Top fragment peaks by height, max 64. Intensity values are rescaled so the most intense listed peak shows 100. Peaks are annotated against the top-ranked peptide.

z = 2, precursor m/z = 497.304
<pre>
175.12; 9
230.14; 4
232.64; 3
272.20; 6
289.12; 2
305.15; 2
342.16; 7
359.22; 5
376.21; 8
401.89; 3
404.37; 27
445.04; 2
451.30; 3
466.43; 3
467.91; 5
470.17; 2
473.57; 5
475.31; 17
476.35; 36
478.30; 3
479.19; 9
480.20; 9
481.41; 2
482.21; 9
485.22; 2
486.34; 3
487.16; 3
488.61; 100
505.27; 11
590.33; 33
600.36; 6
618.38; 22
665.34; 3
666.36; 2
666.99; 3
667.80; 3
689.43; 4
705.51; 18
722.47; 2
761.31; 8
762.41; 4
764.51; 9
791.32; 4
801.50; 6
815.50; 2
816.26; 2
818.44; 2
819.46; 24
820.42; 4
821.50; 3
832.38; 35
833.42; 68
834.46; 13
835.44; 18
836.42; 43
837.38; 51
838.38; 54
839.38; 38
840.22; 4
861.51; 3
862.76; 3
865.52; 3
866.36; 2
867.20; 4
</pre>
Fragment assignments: 175.12 [y1]; 272.20 [y3-NH3]; 289.12 [y3]; 359.22 [y4-NH3]; 404.37 [b1]; 488.61 [precursor-H2O^2]; 505.27 [b2]; 590.33 [y6]; 600.36 [b3-H2O]; 618.38 [b3]; 705.51 [b4]; 801.50 [b6-H2O]; 819.46 [b6]; 820.42 [b6+i]
Proposed sequence: [TMTpro]-VTLSGGR
Posterior probability: 0.99
Modified residues: a TMTpro tag on the N-terminus | Matched intensity: 34% | Backbone bonds with an ion: 5 of 6 | Source protein: Tetratricopeptide repeat protein 36 (Ttc36, Q8VBW8) | Residues: 109-115 | Taxon: Mus musculus

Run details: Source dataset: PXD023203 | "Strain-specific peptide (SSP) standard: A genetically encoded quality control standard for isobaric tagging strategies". Taxonomy: Mus musculus. Sample details: material: liver; mixed channels: liver from 8 mouse strains (129S1/SvImJ, A/J, C57BL/6J, CAST/EiJ, NOD/ShiLtJ, NZO/HlLtJ, PWK/PhJ, WSB/EiJ). The protein sample was treated with trypsin for digestion. Instrument: Orbitrap Eclipse; fragmentation: CID. Fragment tolerance: 0.5 m/z.